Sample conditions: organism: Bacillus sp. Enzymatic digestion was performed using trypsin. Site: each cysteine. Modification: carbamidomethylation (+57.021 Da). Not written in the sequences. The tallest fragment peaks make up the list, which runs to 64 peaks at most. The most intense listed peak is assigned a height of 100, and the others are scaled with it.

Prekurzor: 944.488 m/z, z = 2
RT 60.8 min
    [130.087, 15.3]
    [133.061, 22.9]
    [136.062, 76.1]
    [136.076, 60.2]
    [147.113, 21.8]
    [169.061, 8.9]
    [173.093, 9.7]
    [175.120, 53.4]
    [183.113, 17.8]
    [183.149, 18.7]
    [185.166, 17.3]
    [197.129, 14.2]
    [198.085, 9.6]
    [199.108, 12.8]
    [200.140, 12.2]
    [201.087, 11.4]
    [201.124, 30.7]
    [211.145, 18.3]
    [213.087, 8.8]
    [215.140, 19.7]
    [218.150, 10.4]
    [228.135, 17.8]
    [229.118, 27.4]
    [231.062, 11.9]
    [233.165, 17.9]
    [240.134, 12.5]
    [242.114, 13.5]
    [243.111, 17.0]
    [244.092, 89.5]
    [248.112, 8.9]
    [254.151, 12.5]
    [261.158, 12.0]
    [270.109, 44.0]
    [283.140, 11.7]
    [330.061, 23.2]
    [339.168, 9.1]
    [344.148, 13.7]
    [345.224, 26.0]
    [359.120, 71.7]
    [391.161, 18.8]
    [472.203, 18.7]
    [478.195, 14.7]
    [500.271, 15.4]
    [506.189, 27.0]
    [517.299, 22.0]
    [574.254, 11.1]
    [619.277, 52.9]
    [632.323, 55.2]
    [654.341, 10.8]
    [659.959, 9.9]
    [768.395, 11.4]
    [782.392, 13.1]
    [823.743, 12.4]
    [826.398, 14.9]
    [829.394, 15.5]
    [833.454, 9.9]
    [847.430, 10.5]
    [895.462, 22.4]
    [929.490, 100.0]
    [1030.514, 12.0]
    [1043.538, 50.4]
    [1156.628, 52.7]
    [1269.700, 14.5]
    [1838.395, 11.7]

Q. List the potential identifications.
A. IDDQFIINPTVDQLEK - very strong, 99%

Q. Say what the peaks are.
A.
147.11	y1
517.30	y4
632.32	y5
929.49	y8
1043.54	y9
1156.63	y10
1269.70	y11
229.12	b2
344.15	b3
472.20	b4
619.28	b5
130.09	y1-NH3
500.27	y4-NH3
201.12	a2
359.12	int DDQ
391.16	int DQF
506.19	int DDQF